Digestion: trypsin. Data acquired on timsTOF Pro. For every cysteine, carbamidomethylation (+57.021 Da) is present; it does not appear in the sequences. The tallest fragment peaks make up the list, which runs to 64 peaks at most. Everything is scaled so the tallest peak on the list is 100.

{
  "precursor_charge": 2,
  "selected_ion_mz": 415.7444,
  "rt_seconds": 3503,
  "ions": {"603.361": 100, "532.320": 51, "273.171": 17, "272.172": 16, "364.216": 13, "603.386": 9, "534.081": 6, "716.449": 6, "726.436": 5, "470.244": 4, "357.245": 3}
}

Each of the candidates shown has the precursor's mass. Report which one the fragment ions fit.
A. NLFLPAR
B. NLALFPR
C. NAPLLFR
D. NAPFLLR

Answer: B (NLALFPR).

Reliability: probable, 90%
What each peak is: y2 272.17; y4 532.32; y5 603.36; y6 716.45